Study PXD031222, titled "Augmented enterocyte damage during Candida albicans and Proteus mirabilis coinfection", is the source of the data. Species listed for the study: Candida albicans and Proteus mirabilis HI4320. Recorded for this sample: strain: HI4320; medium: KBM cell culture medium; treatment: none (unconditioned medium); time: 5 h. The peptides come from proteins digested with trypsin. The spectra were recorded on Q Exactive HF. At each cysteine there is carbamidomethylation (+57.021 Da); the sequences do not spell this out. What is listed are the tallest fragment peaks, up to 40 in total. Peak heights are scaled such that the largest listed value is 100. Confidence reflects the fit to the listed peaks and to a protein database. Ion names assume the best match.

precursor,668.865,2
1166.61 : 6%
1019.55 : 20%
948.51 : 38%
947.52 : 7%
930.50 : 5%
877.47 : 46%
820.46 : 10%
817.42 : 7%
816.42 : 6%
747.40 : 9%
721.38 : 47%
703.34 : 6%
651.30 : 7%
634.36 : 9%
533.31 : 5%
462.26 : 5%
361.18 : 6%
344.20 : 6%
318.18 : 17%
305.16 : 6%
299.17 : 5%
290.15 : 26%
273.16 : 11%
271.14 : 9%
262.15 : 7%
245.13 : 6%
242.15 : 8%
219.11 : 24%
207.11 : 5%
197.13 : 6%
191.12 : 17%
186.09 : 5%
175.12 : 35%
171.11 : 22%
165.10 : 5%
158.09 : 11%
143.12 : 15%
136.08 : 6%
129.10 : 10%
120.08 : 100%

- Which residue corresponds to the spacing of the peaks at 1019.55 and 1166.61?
  That is a gap of 147.06, so it matches phenylalanine (F) (residue mass 147.07).

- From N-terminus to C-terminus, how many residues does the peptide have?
  The peptide has 14 residues.

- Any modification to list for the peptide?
  The answer is no.

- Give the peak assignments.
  [(175.12, "y1"), (262.15, "y2"), (462.26, "y4"), (533.31, "y5"), (634.36, "y6"), (721.38, "y7"), (820.46, "y8"), (877.47, "y9"), (948.51, "y10"), (1019.55, "y11"), (1166.61, "y12"), (171.11, "b2"), (318.18, "b3"), (158.09, "y1-NH3"), (245.13, "y2-NH3"), (344.20, "y3-NH3"), (930.50, "y10-H2O"), (143.12, "a2"), (191.12, "AF-CO internal"), (219.11, "AF internal"), (290.15, "AFA internal"), (299.17, "AAGV internal"), (361.18, "AFAA internal"), (120.08, "imm F")]

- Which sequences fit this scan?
  VAFAAGVSTATVSR
Confidence: secure